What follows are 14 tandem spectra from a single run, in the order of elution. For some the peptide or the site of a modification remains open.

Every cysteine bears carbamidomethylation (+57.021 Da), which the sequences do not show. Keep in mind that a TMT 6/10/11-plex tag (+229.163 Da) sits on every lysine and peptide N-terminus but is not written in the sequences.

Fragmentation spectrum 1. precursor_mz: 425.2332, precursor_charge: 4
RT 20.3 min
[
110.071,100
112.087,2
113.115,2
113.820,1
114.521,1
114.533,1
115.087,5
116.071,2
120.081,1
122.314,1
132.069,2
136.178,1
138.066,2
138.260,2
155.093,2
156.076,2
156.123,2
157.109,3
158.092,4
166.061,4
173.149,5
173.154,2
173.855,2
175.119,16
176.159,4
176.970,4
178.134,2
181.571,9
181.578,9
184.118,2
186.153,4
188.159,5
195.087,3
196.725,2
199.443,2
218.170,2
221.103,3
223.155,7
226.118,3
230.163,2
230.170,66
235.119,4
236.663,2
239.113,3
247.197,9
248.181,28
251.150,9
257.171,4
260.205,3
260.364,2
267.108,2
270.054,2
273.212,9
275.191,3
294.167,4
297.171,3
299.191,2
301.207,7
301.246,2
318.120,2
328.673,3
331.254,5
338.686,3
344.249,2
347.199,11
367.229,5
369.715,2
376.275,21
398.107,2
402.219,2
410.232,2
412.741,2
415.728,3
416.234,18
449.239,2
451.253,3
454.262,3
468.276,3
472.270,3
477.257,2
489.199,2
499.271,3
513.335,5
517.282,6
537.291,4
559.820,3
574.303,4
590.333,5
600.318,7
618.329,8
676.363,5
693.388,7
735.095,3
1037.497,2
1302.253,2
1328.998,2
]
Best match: ADTTHLHPQHRR (99%)
PTMs: only the fixed ones | Chemical formula: C69[13C]4H117N26[15N]O20 | Calculated monoisotopic mass: 1696.9073 Da | Share of listed intensity explained: 52% | Bond coverage: 9 of 11 | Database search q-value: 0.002 | From protein: Protein PAT1 homolog 1 (Patl1, Q3TC46) | Precursor neutral mass: 1696.904 Da | Order not fixed by the main ion series: P8-Q9, H10-R11
Peak identities:
ion	m/z
y1	175.119
y3	468.276
y5	693.388
y5(2+)	347.199
y6(2+)	415.728
y7(2+)	472.270
b1	301.207
b2	416.234
b3	517.282
b4	618.329
y1-H2O	157.109
y1-NH3	158.092
y3-NH3	451.253
y5-NH3	676.363
y5-NH3(2+)	338.686
b3-H2O	499.271
b4-H2O	600.318
a1	273.212
a4	590.333
immonium H	110.071
immonium R-NH3	112.087
cleaved tag	230.170

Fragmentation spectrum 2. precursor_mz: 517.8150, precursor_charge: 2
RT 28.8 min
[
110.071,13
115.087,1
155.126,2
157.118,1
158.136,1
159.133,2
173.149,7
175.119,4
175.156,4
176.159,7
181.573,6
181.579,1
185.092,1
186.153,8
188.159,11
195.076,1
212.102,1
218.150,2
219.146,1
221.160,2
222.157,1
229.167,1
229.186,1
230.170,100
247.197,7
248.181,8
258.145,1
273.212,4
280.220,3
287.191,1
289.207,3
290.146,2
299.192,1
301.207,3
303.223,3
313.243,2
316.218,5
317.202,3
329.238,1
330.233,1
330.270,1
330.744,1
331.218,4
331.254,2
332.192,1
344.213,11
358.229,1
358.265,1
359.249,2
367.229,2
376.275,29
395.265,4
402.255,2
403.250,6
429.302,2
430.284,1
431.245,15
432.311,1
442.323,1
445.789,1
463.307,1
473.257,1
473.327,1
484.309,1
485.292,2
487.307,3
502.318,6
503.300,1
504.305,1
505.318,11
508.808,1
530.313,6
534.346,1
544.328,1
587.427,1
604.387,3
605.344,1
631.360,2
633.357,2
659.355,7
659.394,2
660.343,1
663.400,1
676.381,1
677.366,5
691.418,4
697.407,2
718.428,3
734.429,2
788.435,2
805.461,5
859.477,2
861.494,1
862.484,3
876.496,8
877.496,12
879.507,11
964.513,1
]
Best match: no reliable match
Precursor neutral mass: 1033.615 Da

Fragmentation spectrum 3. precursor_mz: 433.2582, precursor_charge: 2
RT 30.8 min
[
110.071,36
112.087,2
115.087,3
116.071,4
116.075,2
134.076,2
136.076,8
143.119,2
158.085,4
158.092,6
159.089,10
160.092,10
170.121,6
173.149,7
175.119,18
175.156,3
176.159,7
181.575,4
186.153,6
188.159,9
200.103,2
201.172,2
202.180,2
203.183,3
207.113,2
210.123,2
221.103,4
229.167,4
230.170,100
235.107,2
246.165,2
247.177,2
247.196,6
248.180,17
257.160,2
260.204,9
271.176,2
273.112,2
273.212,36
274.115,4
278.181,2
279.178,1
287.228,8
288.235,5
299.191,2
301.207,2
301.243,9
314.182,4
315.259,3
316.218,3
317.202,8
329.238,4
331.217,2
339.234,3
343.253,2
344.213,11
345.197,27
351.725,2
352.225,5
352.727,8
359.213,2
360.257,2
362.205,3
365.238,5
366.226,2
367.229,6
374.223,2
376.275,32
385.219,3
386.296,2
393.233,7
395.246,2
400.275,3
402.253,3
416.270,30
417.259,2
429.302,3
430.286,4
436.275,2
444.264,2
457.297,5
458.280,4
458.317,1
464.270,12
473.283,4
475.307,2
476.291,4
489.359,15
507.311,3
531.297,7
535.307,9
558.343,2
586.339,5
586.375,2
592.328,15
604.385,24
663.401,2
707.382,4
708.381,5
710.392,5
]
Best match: no peptide assigned
Precursor neutral mass: 864.502 Da

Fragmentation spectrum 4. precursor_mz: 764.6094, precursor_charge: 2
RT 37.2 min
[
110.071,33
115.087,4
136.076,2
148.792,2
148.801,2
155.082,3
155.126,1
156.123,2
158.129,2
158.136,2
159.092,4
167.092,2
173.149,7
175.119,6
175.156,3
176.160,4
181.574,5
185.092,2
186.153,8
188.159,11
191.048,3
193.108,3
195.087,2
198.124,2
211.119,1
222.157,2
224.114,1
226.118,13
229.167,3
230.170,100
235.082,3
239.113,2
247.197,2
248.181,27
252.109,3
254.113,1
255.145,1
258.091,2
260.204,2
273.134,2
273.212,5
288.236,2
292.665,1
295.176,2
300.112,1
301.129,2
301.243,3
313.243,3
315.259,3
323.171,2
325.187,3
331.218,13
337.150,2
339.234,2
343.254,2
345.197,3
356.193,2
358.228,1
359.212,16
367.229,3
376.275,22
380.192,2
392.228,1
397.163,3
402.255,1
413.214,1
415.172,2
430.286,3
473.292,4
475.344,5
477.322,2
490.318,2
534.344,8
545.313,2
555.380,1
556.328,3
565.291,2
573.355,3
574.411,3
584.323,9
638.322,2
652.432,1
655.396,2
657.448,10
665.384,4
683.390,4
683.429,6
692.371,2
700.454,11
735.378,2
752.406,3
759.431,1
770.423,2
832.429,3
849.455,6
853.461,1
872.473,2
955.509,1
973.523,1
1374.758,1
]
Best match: no peptide assigned
Precursor neutral mass: 1527.204 Da

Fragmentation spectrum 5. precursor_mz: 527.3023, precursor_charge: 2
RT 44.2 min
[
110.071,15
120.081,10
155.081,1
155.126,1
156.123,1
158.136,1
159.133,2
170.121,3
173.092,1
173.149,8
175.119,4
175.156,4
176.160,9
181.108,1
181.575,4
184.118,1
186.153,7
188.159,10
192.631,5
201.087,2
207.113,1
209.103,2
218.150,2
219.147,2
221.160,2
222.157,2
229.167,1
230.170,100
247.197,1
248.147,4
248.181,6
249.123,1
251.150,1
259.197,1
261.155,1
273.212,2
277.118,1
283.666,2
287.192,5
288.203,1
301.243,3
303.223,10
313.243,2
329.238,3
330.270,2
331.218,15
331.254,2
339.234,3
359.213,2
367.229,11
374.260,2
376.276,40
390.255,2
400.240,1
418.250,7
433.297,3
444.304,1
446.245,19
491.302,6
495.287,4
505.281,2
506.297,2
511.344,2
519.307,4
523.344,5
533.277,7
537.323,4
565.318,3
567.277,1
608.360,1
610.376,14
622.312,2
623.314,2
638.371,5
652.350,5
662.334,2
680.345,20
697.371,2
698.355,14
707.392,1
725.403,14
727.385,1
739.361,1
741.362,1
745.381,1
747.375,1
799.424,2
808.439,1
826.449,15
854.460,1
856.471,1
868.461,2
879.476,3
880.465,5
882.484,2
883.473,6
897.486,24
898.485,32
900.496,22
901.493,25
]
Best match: no confident match
Precursor neutral mass: 1052.590 Da

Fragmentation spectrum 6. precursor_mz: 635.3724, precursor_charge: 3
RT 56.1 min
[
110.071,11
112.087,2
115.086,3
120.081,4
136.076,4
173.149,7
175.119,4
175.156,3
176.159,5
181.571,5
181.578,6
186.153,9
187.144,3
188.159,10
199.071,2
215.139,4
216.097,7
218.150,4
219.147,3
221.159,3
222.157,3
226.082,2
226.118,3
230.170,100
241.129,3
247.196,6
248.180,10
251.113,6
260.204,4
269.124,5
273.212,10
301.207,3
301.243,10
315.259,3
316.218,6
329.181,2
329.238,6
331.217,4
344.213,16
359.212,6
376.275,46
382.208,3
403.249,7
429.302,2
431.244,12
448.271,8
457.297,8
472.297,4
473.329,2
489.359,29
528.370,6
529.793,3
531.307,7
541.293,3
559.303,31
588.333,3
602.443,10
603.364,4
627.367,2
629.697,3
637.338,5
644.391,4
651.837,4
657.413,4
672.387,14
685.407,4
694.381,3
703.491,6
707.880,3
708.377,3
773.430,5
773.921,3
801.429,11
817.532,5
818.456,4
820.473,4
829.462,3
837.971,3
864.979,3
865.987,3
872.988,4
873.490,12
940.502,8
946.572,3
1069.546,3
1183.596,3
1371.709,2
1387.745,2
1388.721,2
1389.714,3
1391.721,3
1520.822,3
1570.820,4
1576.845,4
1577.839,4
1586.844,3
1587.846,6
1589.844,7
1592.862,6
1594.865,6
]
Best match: unidentified
Precursor neutral mass: 1903.095 Da
A peptide near this m/z would explain some peaks: NSQLERENTLLK/3 at m/z 635.04, with y1 376.275, b2 431.244, y2 489.359, b3 559.303, y3 602.443, b4 672.387, y4 703.491, b5 801.429, y5 817.532, y6 946.572

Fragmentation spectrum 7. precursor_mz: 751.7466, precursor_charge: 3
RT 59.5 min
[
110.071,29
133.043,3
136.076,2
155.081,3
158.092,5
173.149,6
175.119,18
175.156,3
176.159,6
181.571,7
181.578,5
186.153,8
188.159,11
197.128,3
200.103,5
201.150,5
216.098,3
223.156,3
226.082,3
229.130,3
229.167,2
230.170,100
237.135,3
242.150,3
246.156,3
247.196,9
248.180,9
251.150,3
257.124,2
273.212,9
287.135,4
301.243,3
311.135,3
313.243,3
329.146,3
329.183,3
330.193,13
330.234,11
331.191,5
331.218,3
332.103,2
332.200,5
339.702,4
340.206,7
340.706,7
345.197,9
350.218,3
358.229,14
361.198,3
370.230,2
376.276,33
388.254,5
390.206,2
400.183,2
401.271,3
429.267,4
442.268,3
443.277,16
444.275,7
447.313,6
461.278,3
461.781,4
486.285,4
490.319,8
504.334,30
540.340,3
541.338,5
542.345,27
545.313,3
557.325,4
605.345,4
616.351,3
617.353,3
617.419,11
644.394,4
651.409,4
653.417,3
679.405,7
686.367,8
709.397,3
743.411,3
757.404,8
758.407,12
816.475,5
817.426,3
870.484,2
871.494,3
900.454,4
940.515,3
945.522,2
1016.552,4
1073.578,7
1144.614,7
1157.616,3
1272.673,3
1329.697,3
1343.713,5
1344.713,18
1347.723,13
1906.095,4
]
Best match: no peptide assigned
Precursor neutral mass: 2252.218 Da
A peptide near this m/z would explain some peaks: QAGAEALSQAVAR/2 at m/z 750.92, with y1 175.119, y2 246.156, b2 429.267, b3 486.285, b4 557.325, b5 686.367, b6 757.404, b7 870.484

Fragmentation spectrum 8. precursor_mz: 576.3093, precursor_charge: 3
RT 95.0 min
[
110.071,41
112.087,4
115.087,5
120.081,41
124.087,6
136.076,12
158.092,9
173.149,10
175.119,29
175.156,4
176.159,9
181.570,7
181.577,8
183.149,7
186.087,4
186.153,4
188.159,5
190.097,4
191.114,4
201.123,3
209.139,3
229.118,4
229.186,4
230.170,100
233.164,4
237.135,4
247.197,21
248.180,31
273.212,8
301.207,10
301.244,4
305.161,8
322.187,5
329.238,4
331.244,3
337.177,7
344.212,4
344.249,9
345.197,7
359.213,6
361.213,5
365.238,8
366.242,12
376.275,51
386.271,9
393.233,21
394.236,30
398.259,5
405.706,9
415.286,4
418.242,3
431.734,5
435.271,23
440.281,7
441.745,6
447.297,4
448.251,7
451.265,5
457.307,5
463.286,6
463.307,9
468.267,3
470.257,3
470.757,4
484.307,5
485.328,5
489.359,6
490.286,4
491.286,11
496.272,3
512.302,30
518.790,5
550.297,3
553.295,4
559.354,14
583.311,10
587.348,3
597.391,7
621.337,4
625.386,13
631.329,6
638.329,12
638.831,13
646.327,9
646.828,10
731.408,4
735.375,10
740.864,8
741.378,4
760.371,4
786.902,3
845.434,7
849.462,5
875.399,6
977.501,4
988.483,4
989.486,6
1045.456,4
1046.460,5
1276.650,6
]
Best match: no confident match
Precursor neutral mass: 1725.906 Da

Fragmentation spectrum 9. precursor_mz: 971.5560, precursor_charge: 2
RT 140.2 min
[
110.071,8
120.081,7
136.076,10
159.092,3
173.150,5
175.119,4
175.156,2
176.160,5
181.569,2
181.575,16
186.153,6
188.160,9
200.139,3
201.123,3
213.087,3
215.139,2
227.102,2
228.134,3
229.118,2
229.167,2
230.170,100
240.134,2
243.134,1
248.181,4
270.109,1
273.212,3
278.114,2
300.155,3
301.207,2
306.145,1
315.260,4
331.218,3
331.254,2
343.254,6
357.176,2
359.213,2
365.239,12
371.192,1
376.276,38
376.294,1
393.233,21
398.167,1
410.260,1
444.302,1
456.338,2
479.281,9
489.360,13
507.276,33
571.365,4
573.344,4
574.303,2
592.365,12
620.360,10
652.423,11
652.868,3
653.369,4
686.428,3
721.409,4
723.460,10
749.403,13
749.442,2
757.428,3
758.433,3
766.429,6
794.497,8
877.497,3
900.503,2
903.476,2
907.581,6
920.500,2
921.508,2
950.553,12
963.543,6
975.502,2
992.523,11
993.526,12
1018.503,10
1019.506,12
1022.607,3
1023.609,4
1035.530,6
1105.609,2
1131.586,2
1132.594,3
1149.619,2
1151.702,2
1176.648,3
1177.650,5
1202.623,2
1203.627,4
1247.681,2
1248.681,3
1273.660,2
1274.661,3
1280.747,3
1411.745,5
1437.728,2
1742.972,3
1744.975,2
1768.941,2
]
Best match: unassigned
Precursor neutral mass: 1941.097 Da

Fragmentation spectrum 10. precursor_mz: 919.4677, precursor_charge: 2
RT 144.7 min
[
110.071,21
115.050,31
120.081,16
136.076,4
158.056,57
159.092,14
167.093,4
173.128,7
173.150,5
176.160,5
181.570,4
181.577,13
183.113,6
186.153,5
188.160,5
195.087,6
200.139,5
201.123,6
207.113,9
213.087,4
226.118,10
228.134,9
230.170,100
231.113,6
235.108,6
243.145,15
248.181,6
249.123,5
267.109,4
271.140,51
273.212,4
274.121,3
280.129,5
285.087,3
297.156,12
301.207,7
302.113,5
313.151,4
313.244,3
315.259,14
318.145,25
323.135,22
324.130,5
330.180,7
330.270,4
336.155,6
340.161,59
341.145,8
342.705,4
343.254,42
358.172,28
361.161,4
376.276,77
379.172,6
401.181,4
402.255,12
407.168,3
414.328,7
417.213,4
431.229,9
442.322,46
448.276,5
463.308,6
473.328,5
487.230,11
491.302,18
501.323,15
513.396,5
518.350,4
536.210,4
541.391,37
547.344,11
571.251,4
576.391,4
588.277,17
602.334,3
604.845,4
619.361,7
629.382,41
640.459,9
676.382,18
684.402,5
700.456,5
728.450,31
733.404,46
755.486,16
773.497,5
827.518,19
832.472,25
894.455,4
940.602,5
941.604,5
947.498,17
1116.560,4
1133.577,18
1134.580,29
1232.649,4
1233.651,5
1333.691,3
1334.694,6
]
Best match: no peptide assigned
Precursor neutral mass: 1836.921 Da

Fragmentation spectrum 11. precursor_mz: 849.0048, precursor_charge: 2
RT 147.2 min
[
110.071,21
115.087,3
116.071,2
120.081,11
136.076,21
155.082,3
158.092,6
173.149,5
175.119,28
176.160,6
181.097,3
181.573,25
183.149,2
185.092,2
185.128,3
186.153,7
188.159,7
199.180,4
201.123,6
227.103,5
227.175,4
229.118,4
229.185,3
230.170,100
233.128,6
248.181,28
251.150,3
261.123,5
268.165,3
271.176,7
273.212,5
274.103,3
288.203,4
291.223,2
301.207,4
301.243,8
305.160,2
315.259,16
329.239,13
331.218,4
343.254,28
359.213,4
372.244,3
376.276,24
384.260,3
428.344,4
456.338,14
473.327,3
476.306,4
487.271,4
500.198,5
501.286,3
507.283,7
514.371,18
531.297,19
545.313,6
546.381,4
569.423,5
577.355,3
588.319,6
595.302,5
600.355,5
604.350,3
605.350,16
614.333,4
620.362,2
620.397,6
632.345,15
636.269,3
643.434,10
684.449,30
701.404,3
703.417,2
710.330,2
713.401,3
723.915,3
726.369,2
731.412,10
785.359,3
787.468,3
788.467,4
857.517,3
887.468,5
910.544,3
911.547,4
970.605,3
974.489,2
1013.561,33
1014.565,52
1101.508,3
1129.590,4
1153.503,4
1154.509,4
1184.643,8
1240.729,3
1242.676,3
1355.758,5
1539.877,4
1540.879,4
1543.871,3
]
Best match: LLLDPETGDLLLR (65%); or LILDPETGDLLLR (25%)
Precursor neutral mass: 1695.995 Da
Peak identities (top candidate):
ion	m/z
y1	175.119
y2	288.203
y4	514.371
y7	787.468
y9	1013.561
y9(2+)	507.283
b1	343.254
b2	456.338
b3	569.423
b4	684.449
b6	910.544
y1-NH3	158.092
y2-NH3	271.176
y3-NH3	384.260
a1	315.259
a2	428.344
TGD internal	274.103
PETGD internal	500.198
cleaved tag	230.170

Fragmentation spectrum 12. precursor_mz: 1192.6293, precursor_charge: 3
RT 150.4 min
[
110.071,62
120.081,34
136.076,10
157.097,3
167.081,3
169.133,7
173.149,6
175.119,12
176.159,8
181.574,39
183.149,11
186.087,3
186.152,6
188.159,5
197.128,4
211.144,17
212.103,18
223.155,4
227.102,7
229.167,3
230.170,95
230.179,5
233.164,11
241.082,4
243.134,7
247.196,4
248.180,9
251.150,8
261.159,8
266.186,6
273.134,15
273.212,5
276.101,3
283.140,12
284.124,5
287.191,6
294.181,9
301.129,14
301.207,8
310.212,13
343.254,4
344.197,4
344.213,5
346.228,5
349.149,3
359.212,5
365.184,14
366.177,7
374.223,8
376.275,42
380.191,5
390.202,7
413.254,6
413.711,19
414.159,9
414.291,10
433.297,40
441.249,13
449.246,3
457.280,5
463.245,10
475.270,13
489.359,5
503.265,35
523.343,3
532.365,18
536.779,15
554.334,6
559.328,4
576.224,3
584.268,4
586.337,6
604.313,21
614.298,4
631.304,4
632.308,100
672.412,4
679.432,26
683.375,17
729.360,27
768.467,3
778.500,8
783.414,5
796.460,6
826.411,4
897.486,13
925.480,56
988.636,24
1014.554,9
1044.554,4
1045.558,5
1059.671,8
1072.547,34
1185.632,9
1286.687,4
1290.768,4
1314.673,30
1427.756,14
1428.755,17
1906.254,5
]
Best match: no reliable match
Precursor neutral mass: 3574.866 Da
A peptide near this m/z would explain some peaks: GSEEPPVFLEIHYMGSPNATEAPLVFVGK/3 at m/z 1191.96, with b2 374.223, y1 376.275, y2 433.297, b3 503.265, y3 532.365, b4 632.308, y4 679.432, b5 729.360, y5 778.500, b6 826.411, b7 925.480, y7 988.636, y8 1059.671, b8 1072.547, b9 1185.632, b10 1314.673, b11 1427.756

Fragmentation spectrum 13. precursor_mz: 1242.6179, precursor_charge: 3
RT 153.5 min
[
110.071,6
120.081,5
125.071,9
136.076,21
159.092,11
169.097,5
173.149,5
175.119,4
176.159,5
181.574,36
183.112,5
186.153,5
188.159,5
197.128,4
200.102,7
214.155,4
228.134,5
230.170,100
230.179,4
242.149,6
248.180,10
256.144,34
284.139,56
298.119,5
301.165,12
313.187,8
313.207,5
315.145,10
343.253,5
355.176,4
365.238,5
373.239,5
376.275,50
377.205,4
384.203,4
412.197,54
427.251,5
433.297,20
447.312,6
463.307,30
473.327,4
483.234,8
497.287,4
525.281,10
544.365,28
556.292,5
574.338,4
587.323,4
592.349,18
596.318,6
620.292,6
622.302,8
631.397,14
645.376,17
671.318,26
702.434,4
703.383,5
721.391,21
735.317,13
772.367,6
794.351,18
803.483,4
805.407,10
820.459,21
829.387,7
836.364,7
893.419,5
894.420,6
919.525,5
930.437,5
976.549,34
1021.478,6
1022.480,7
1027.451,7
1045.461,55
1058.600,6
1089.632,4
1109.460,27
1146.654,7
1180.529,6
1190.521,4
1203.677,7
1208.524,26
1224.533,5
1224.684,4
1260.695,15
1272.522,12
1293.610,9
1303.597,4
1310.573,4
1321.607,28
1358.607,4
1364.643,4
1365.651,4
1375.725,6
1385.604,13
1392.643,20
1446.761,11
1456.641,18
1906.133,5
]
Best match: no confident match
Precursor neutral mass: 3724.832 Da

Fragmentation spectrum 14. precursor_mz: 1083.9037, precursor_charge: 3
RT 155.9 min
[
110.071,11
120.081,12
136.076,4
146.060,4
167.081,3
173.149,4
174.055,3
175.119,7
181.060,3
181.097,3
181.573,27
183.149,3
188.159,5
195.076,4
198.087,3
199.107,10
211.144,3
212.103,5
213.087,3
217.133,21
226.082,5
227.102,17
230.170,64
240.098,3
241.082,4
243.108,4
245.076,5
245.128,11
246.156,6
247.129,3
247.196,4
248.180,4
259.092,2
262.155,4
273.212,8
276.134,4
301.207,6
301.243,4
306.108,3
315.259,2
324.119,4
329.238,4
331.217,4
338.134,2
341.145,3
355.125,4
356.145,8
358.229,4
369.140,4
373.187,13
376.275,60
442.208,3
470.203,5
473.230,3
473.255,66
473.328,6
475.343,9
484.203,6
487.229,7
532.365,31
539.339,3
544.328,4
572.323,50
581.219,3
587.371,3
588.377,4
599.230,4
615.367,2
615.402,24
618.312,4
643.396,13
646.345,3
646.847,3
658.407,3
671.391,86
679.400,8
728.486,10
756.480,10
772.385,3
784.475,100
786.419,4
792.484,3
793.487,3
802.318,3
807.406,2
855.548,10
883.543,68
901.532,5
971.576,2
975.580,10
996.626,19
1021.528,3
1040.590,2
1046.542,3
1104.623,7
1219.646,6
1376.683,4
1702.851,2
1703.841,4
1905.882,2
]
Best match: no reliable match
Precursor neutral mass: 3248.689 Da

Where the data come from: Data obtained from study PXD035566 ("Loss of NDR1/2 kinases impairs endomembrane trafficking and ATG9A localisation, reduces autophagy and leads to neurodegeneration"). Sample species: Mus musculus. The sample: strain: C57BL/6J background; material: hippocampus; time: postnatal day 20; extract: total proteome (phospho-enrichment flow-through), high-pH reversed-phase fraction; tmt mix: 5 control and 5 Ndr1/2 double knockout hippocampi; fraction: high-pH fraction 4. Enzyme: trypsin. For these measurements the instrument was Orbitrap Eclipse and fragmentation was done by HCD.